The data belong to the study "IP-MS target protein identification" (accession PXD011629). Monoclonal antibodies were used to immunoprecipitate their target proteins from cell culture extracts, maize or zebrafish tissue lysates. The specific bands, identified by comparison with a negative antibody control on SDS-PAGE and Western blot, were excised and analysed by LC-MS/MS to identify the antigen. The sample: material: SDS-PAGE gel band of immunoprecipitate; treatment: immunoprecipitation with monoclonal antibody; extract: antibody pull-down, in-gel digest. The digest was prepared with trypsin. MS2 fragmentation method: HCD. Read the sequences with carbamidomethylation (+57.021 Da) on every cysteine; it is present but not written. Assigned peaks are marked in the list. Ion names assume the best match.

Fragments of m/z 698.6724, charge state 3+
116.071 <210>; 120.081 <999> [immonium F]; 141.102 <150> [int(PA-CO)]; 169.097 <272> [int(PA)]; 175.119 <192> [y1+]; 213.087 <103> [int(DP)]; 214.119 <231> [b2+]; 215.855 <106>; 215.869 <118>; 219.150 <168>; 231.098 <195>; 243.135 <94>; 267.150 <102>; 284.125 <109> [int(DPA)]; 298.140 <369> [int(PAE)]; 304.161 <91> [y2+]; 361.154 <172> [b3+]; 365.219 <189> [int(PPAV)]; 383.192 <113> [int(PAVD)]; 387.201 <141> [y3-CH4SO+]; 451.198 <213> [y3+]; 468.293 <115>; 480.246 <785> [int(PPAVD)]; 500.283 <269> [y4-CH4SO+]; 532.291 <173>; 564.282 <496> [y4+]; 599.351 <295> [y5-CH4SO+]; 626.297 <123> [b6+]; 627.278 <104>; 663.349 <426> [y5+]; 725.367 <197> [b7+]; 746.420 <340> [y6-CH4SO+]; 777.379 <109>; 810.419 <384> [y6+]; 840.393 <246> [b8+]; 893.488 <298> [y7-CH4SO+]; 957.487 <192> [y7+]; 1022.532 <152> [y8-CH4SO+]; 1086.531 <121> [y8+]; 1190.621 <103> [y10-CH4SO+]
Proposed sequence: VNM(+15.99)PPAVDPAEFFVLM(+15.99)ER
Certainty: 99%
Alternative assignments: n/a
Mods: oxidation on M3 and oxidation on M16
Formula: C94H144N22O28S2
Error: -0.4 ppm
Matched intensity: 84%
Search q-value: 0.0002
Species: Homo sapiens
Precursor neutral mass: 2092.995 Da
Order not shown by the fragments: V1-N2, P4-A6, P9-A10